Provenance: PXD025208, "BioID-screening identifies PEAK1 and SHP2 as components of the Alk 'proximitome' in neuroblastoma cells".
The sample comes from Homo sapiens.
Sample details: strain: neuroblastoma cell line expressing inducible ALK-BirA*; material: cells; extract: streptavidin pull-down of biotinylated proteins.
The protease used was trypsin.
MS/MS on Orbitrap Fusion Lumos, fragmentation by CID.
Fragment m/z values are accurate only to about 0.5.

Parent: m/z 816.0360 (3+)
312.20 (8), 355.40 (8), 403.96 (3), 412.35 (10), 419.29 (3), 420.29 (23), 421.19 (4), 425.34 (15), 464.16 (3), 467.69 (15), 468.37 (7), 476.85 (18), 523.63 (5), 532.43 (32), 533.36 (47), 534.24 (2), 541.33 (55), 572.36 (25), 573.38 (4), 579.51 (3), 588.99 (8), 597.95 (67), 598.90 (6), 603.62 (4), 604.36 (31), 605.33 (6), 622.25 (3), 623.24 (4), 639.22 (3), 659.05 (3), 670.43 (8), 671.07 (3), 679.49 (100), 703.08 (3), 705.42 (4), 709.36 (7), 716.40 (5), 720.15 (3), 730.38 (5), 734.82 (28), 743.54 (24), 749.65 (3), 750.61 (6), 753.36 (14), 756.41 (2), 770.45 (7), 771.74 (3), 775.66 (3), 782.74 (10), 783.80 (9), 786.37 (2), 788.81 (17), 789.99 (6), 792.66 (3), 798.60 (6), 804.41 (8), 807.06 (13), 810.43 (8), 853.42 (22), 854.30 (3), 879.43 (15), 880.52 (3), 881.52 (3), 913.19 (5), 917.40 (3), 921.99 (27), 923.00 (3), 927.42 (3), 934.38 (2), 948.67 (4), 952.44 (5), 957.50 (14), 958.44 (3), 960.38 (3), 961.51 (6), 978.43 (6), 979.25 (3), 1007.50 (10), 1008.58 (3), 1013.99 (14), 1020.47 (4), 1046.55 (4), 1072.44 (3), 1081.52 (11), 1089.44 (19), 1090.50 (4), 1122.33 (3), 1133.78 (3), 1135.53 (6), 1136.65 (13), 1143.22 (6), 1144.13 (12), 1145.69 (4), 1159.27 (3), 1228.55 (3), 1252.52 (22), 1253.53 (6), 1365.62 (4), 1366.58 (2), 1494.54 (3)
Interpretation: [TMTpro]-DIAC[Methylthio]GC[Trioxidation]QYLEENHFIHR
Reliability: 0.90
Molecular formula: C97[13C]7H157N27[15N]2O33S3 | Monoisotopic mass: 2445.0836 Da | Error: +1.0 ppm | Protein match: ALK tyrosine kinase receptor (ALK, Q9UM73) | Protein positions: 1232-1248 | Species: Homo sapiens
Peaks accounted for: 679.49 y10^2, 597.95 y9^2, 541.33 y8^2, 533.36 b2, 532.43 y8-H2O^2, 604.36 b3, 921.99 y14^2, 572.36 y4, 743.54 y11^2, 420.29 b1, 1252.52 b8, 1089.44 b7, 476.85 y7^2, 425.34 y3, 957.50 y15^2, 1013.99 y16^2, 753.36 b4, 1136.65 b16^2, 1081.52 y8, 412.35 y6^2, 355.40 y5^2 or y8-H2O^3, 312.20 y2, 670.43 y10-H2O^2 or y16-H2O^3, 810.43 b5, 709.36 y5, 961.51 b6, 1253.53 b8 iso1, 605.33 b3 iso1, 952.44 y7, 573.38 y4 iso1, 1365.62 b9, 421.19 b1 iso1, 1090.50 b7 iso1, 1072.44 b7-NH3, 534.24 b2 iso1, 1366.58 b9 iso1